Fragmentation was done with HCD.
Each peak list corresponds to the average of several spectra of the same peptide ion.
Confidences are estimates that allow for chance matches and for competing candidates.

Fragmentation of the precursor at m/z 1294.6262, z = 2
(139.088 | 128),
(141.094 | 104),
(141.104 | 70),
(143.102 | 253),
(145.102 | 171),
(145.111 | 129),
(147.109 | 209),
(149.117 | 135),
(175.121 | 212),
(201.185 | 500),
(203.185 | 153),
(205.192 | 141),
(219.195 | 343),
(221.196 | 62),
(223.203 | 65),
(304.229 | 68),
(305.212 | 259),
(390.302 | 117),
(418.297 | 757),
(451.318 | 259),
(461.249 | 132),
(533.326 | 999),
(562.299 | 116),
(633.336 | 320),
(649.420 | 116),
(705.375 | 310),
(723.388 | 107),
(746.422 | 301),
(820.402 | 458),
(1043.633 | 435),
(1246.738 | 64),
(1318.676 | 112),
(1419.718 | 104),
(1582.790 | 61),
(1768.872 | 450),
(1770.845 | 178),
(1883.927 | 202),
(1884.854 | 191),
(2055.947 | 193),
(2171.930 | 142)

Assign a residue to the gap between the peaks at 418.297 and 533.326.
Delta = 115.029; match: asparagine (N) with deamidation (residue mass 115.027).

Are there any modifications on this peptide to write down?
Yes. What should be reported: an iTRAQ 8-plex tag on the N-terminus, deamidation on N2, deamidation on N5 and carbamidomethylation on C10.

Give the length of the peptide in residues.
22 residues.

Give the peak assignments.
y1 = 175.121 | y5 = 461.249 | y6 = 562.299 | y7 = 633.336 | y8 = 746.422 | y11 = 1043.633 | y13 = 1318.676 | y14 = 1419.718 | y15 = 1582.790 | y17 = 1768.872 | y18 = 1883.927 | y20 = 2055.947 | b1 = 418.297 | b2 = 533.326 | b4 = 705.375 | b5 = 820.402 | a1 = 390.302 | cleaved tag = 305.212

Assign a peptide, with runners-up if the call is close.
(itraq8)-LN(deam)GDN(deam)GEYTC(cam)DALIIATGASAR (99%)

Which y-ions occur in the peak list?
y1, y5, y6, y7, y8, y11, y13, y14, y15, y17, y18 and y20.